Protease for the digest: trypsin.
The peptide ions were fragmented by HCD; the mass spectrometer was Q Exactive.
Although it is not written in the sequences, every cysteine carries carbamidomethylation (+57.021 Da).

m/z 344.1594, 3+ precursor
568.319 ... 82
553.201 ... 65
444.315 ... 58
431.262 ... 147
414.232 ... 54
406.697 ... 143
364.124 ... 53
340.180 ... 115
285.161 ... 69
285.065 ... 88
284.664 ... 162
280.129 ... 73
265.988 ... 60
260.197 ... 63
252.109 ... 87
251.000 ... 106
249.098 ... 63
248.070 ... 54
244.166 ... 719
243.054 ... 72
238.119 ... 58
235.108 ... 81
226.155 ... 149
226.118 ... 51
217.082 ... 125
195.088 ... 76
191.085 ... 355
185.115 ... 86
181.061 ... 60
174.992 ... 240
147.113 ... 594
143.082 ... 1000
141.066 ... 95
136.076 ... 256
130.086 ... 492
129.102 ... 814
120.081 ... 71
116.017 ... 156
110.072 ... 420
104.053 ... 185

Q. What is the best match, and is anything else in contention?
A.
1. SMDEHNGLK, very strong, 99%

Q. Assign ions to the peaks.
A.
  104.05 imm M
  110.07 imm H
  129.10 y1-H2O
  130.09 y1-NH3
  147.11 y1
  191.09 a2
  260.20 y2
  284.66 y5²⁺
  340.18 y6-H2O²⁺
  406.70 y7²⁺
  414.23 y4-NH3
  431.26 y4
  568.32 y5

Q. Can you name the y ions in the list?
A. y1, y2, y4, y5 and y7.